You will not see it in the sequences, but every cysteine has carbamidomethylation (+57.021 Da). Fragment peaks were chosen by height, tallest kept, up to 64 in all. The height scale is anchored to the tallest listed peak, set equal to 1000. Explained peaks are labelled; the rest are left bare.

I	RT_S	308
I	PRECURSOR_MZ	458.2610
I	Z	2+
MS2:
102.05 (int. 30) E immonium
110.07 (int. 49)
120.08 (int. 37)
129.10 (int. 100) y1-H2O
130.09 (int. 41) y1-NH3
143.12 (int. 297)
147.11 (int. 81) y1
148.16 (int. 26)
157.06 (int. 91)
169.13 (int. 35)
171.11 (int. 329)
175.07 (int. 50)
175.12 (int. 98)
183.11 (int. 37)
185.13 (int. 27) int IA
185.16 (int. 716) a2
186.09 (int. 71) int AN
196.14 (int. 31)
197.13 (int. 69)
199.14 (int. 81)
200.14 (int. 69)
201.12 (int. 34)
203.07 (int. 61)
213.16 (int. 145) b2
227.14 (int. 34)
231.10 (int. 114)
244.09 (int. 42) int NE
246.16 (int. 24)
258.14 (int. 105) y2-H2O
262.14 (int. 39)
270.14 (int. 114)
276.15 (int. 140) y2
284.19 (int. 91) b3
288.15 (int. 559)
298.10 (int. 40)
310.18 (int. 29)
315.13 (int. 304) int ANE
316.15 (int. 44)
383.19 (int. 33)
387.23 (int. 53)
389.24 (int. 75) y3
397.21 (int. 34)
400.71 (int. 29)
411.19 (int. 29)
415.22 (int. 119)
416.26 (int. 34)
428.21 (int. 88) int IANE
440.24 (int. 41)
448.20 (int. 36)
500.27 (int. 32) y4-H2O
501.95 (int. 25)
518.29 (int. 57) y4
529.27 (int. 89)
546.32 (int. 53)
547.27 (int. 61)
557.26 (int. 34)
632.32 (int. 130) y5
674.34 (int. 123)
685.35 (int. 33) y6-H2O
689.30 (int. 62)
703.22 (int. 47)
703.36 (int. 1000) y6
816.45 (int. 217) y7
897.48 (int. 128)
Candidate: VIANEIEK
ID confidence: 0.99
Modifications: none
Formula: C40H70N10O14
Calculated mass: 914.5073 Da
Precursor mass error: +0.2 ppm
Backbone bonds with an ion: 7 of 7
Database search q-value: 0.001
Residues whose order the peaks leave open: none

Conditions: Recorded for this sample: material: cells. Digest: trypsin. For these measurements the instrument was Orbitrap Fusion Lumos.